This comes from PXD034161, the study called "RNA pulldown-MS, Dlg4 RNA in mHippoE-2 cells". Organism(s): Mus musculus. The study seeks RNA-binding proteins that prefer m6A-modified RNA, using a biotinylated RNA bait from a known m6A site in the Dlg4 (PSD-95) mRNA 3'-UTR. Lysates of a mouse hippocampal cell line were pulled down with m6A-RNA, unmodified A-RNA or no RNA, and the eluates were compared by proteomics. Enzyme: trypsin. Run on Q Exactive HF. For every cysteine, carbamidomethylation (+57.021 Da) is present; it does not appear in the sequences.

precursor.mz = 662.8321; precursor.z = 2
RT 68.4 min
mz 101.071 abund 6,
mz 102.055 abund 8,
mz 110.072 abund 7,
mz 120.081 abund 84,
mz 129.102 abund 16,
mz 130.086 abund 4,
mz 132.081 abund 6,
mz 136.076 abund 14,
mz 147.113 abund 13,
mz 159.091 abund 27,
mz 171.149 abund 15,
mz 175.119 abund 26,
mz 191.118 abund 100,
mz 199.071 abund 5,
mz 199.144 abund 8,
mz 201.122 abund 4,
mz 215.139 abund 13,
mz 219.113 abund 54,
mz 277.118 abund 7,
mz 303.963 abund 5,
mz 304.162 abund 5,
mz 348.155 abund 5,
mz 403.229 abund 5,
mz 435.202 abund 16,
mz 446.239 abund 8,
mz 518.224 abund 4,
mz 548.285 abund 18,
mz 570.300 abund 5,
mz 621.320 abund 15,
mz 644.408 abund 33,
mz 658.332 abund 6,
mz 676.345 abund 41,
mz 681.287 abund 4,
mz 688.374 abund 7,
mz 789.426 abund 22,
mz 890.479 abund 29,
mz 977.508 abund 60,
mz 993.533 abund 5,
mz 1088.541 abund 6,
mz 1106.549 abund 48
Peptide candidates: {"AFESTLQLMER": "99%"}
PTMs: none | Molecular formula: C57H93N15O19S | Calculated mass: 1323.6493 Da | Error: +0.3 ppm | Bond coverage: 8 of 10 | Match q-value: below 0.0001 | From protein: Elongator complex protein 1 (Elp1, Q7TT37) | Species: Mus musculus | Measured neutral mass: 1323.650 Da
Assigned peaks: 175.119 y1 +R, 304.162 y2 +E, 435.202 y3 +M, 548.285 y4 +L, 676.345 y5 +Q, 789.426 y6 +L, 977.508 y8 +ST, 1106.549 y9 +E, 219.113 b2 +AF, 348.155 b3 +E, 658.332 y5-H2O, 1088.541 y9-H2O, 518.224 b5-H2O, 191.118 a2, 215.139 int(TL), 277.118 int(FE), 101.071 Imm-Q, 102.055 Imm-E, 120.081 Imm-F